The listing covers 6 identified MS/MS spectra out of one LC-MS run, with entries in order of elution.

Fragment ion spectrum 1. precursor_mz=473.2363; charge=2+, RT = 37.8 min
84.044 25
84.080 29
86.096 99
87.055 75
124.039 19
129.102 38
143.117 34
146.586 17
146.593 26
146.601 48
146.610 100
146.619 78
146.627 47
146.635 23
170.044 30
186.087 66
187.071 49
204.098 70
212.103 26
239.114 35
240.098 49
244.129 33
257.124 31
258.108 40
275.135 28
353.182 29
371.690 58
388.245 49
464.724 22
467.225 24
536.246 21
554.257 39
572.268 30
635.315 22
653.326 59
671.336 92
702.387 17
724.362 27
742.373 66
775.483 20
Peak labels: 204.098 -> y2 +NA; 275.135 -> y3 +A; 257.124 -> b2 +QQ; 572.268 -> b5 +IDS; 671.336 -> b6 +V; 742.373 -> b7 +A; 186.087 -> y2-H2O; 187.071 -> y2-NH3; 258.108 -> y3-NH3; 239.114 -> b2-H2O; 240.098 -> b2-NH3; 353.182 -> b3-NH3; 467.225 -> b4-H2O; 554.257 -> b5-H2O; 653.326 -> b6-H2O; 724.362 -> b7-H2O; 464.724 -> p-NH3(2+); 84.044 -> imm(Q-NH3); 86.096 -> imm(L/I); 87.055 -> imm(N)
First choice: QQIDSVANA (confidence 0.99)
Precursor mass error: +1.8 ppm | Cleavages seen: 4 of 8

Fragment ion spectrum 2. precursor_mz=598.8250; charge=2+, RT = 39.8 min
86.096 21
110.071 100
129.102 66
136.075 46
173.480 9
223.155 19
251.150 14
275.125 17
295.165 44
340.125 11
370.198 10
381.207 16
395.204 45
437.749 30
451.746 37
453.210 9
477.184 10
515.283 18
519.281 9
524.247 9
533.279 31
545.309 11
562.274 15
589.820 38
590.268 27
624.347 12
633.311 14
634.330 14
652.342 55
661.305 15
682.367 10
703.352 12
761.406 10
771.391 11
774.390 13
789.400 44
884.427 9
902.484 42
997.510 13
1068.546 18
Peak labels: 295.165 -> y2 +YL; 545.309 -> y4 +HI; 682.367 -> y5 +H; 884.427 -> y7 +SD; 997.510 -> y8 +L; 1068.546 -> y9 +A; 515.283 -> b5; 652.342 -> b6 +H; 789.400 -> b7 +H; 395.204 -> b7(2+); 902.484 -> b8 +I; 451.746 -> b8(2+); 533.279 -> b9(2+) +Y; 634.330 -> b6-H2O; 771.391 -> b7-H2O; 624.347 -> a6; 761.406 -> a7; 589.820 -> p-H2O(2+); 223.155 -> int. HI-CO; 251.150 -> int. HI; 275.125 -> int. HH; 340.125 -> int. SDH; 453.210 -> int. LSDH; 477.184 -> int. SDHH; 86.096 -> imm(L/I); 110.071 -> imm(H); 136.075 -> imm(Y)
First choice: KALSDHHIYL (confidence 0.99)
Precursor mass error: +0.4 ppm | Cleavages seen: 8 of 9

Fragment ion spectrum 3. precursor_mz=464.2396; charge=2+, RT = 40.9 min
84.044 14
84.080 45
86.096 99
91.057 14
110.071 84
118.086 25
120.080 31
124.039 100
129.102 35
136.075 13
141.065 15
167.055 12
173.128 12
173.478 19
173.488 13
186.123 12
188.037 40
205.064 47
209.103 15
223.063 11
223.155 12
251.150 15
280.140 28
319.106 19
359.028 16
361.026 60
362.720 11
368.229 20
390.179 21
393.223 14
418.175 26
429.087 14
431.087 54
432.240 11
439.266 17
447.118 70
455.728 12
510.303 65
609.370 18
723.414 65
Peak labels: 118.086 -> y1 +V; 368.229 -> y3 +HL; 439.266 -> y4 +A; 510.303 -> y5 +A; 609.370 -> y6 +V; 723.414 -> y7 +N; 205.064 -> b2 +GM[+15.9949]; 319.106 -> b3 +N; 418.175 -> b4 +V; 141.065 -> b2-CH4SO; 390.179 -> a4; 432.240 -> p-CH4SO(2+); 455.728 -> p-NH3(2+); 209.103 -> int. AH; 223.155 -> int. HL-CO; 251.150 -> int. HL; 280.140 -> int. AAH; 393.223 -> int. AAHL; 86.096 -> imm(L/I); 110.071 -> imm(H)
First choice: GM[+15.9949]NVAAHLV (confidence 0.99)
Precursor mass error: +0.3 ppm | Cleavages seen: 6 of 8

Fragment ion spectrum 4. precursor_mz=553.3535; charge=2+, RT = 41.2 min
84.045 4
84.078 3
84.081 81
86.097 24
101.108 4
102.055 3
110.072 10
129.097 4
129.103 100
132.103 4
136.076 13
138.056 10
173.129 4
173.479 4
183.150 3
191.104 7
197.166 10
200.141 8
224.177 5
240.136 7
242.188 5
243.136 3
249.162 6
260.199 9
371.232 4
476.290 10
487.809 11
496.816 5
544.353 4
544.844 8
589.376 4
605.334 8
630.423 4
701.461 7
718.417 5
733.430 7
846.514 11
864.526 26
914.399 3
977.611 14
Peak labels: 132.103 -> y1 +L; 260.199 -> y2 +K; 630.423 -> y5 +KLE; 701.461 -> y6 +A; 864.526 -> y7 +Y; 977.611 -> y8 +L; 242.188 -> b2 +KL; 476.290 -> b4 +YA; 846.514 -> b7 +KLE; 487.809 -> b8(2+) +K; 371.232 -> y3-H2O; 224.177 -> b2-H2O; 101.108 -> a1; 544.353 -> p-H2O(2+); 544.844 -> p-NH3(2+); 84.045 -> imm(E-H2O); 84.081 -> imm(K-NH3); 86.097 -> imm(L/I); 102.055 -> imm(E); 136.076 -> imm(Y)
First choice: KLYAKLEKL (confidence 0.98)
Precursor mass error: +1.6 ppm | Cleavages seen: 6 of 8

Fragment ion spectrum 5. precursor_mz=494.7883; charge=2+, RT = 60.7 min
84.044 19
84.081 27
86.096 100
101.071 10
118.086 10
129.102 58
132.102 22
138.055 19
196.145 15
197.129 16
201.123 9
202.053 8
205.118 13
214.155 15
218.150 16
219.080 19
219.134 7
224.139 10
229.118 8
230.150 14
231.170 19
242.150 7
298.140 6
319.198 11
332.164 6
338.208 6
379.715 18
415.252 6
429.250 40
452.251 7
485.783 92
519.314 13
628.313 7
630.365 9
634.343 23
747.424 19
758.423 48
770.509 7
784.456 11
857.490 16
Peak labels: 218.150 -> y2 +KA; 319.198 -> y3 +T; 519.314 -> y5 +SL; 634.343 -> y6 +D; 747.424 -> y7 +L; 242.150 -> b2 +QL; 201.123 -> y2-NH3; 415.252 -> y4-NH3; 224.139 -> b2-H2O; 338.208 -> b3-NH3; 452.251 -> b4-H2O; 101.071 -> a1; 214.155 -> a2; 485.783 -> p-H2O(2+); 229.118 -> int. LD; 230.150 -> int. TK; 84.044 -> imm(Q-NH3); 84.081 -> imm(K-NH3); 86.096 -> imm(L/I)
First choice: QLLDSLTKA (confidence 0.99)
Precursor mass error: +2.0 ppm | Cleavages seen: 5 of 8

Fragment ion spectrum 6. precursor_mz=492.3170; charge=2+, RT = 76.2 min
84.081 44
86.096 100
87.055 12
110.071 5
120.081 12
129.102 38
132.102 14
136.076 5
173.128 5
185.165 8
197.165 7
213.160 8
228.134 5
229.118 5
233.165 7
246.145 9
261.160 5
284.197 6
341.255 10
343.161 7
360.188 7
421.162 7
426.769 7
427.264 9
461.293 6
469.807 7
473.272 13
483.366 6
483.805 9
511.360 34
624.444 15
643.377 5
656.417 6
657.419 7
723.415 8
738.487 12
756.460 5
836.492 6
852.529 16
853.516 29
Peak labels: 132.102 -> y1 +I; 246.145 -> y2 +N; 360.188 -> y3 +N; 473.272 -> y4 +L; 643.377 -> y6 +GL; 756.460 -> y7 +L; 341.255 -> b3 +KVL; 511.360 -> b5 +GL; 624.444 -> b6 +L; 738.487 -> b7 +N; 852.529 -> b8 +N; 426.769 -> b8(2+); 228.134 -> y2-H2O; 229.118 -> y2-NH3; 343.161 -> y3-NH3; 483.366 -> a5; 483.805 -> p-NH3(2+); 185.165 -> int. VL-CO; 213.160 -> int. VL; 284.197 -> int. LGL; 84.081 -> imm(K-NH3); 86.096 -> imm(L/I); 87.055 -> imm(N)
First choice: KVLGLLNNI (confidence 0.99)
Precursor mass error: +2.0 ppm | Cleavages seen: 6 of 8

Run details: In terms of species, the sample is from Homo sapiens. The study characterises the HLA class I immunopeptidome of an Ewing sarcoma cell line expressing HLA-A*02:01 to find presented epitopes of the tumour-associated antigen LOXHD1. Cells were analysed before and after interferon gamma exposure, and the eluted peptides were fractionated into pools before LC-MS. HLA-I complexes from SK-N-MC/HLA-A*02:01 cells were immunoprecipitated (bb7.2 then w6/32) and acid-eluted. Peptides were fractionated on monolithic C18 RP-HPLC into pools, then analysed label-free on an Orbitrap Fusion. Sample conditions: run type: fraction series; strain: SK-N-MC expressing HLA-A*02:01; material: cells; health: Ewing sarcoma; treatment: interferon gamma; dose: 100 IU/mL; time: 24 h; extract: HLA class I peptides (bb7.2 immunoprecipitation); fraction: 9. The peptides were not produced by a protease digestion step. Which instrument and fragmentation? Orbitrap Fusion and HCD.